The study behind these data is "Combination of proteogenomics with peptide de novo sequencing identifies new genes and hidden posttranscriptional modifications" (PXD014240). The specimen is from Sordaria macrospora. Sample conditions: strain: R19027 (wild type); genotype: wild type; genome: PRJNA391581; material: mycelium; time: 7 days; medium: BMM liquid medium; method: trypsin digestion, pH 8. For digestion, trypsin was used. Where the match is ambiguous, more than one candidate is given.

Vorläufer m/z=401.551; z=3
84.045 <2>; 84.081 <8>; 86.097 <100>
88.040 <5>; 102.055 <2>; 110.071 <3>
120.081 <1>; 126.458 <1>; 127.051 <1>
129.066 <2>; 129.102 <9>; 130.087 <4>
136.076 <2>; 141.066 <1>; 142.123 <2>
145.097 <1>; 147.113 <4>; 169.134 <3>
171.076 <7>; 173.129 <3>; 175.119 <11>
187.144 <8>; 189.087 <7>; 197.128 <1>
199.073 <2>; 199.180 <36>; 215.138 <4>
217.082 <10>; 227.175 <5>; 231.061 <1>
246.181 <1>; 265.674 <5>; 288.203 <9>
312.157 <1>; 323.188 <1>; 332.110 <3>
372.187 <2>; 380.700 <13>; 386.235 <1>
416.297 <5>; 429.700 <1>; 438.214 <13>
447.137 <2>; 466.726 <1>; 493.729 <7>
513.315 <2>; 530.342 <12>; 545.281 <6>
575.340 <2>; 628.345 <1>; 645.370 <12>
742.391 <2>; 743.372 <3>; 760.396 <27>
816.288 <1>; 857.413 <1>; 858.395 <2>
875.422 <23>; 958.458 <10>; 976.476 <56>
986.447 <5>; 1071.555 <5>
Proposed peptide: LLTDDDNKIR
Probability: 0.99
PTMs: none | Elemental formula: C50H87N15O19 | Cleavages seen: 9 of 9 | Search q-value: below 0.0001 | Organism: Sordaria macrospora | Residues whose order the peaks leave open: none
Fragment ions:
84.045 <2> = none; 84.081 <8> = Imm-K-NH3; 86.097 <100> = Imm-L/I
88.040 <5> = Imm-D; 102.055 <2> = none; 110.071 <3> = none
120.081 <1> = none; 126.458 <1> = none; 127.051 <1> = none
129.066 <2> = none; 129.102 <9> = none; 130.087 <4> = none
136.076 <2> = none; 141.066 <1> = none; 142.123 <2> = none
145.097 <1> = none; 147.113 <4> = none; 169.134 <3> = none
171.076 <7> = none; 173.129 <3> = none; 175.119 <11> = y1
187.144 <8> = int. LT-CO; 189.087 <7> = int. TD-CO; 197.128 <1> = int. LT-H2O
199.073 <2> = int. TD-H2O; 199.180 <36> = a2; 215.138 <4> = int. LT
217.082 <10> = int. TD; 227.175 <5> = b2; 231.061 <1> = int. DD
246.181 <1> = none; 265.674 <5> = y4^2; 288.203 <9> = y2
312.157 <1> = none; 323.188 <1> = y5^2; 332.110 <3> = int. TDD
372.187 <2> = y6-NH3^2; 380.700 <13> = y6^2; 386.235 <1> = none
416.297 <5> = y3; 429.700 <1> = y7-NH3^2; 438.214 <13> = y7^2
447.137 <2> = int. TDDD; 466.726 <1> = none; 493.729 <7> = none
513.315 <2> = y4-NH3; 530.342 <12> = y4; 545.281 <6> = y9^2
575.340 <2> = none; 628.345 <1> = y5-NH3; 645.370 <12> = y5
742.391 <2> = y6-H2O; 743.372 <3> = y6-NH3; 760.396 <27> = y6
816.288 <1> = none; 857.413 <1> = y7-H2O; 858.395 <2> = y7-NH3
875.422 <23> = y7; 958.458 <10> = y8-H2O; 976.476 <56> = y8
986.447 <5> = none; 1071.555 <5> = none